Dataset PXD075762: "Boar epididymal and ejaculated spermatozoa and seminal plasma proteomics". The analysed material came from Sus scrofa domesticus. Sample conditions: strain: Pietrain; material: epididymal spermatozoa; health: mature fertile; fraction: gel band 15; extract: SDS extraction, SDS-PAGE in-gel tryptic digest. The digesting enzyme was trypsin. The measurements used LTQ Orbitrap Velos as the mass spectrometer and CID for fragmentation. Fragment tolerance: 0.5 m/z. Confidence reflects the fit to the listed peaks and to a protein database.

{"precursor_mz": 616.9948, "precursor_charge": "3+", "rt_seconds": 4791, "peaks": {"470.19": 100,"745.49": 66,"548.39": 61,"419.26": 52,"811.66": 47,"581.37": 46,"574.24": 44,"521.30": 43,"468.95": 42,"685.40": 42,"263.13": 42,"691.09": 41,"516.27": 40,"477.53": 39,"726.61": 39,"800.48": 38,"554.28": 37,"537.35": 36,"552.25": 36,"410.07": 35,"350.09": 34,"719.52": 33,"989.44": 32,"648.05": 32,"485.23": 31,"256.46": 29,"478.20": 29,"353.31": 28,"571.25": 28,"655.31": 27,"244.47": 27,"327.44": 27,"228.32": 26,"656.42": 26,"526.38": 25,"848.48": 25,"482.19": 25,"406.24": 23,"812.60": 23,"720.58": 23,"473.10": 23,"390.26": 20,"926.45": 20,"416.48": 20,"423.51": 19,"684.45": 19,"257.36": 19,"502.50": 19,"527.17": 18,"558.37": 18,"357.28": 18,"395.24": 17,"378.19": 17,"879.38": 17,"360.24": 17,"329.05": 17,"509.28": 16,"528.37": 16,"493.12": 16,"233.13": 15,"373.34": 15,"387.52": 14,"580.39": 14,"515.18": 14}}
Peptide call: (+42.01)-AAAAAAGPGASLSPDELLPK
Assignment confidence: strong
Modified residues: acetylation on the N-terminus
Calculated monoisotopic mass: 1847.9629 Da
Error: -0.2 ppm
Bonds covered: 5 of 19
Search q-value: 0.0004
Observed mass: 1847.963 Da
Order not shown by the fragments: A1-A5, G7-S13, P14-E16, L18-K20
Annotation: y3 357.28, y7++ 406.24, b6 468.95, y4 470.19, y14++ 691.09, y15++ 726.61